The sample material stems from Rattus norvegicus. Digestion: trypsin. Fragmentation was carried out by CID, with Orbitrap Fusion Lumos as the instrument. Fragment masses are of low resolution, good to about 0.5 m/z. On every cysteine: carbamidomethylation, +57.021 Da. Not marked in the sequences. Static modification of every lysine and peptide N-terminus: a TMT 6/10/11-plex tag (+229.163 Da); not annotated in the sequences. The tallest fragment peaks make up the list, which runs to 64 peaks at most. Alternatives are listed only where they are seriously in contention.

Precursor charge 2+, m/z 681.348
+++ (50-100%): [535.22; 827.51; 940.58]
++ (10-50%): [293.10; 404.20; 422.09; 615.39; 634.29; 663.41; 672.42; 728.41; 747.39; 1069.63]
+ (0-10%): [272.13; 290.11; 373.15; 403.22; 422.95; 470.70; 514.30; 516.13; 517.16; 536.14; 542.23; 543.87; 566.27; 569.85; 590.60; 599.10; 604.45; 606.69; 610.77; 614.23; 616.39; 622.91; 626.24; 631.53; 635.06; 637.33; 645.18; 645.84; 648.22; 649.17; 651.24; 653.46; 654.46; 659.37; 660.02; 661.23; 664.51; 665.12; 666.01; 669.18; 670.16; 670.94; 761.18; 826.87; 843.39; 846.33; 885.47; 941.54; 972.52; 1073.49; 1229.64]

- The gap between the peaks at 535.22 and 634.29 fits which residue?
  The two peaks differ by 99.07; this matches valine (V), residue mass 99.07.

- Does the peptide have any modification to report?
  None.

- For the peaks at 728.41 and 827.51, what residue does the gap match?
  The separation is 99.10, consistent with valine (V) at residue mass 99.07.

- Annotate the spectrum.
  293.10,y2 +CN
422.09,y3 +E
535.22,y4 +I
634.29,y5 +V
747.39,y6 +L
516.13,b3 +GND
615.39,b4 +V
728.41,b5 +L
827.51,b6 +V
940.58,b7 +I
1069.63,b8 +E
1229.64,b9 +C
404.20,y3-H2O
517.16,y4-H2O
672.42,prec-H2O²⁺
422.95,y3 isotope
536.14,y4 isotope
941.54,b7 isotope

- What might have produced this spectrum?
  1. GNDVLVIECN (almost certain)

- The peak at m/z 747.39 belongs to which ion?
  The ion y6 accounts for m/z 747.39: the last 6 residues (LVIECN), charge 1+.

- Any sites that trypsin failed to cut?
  No missed cleavages.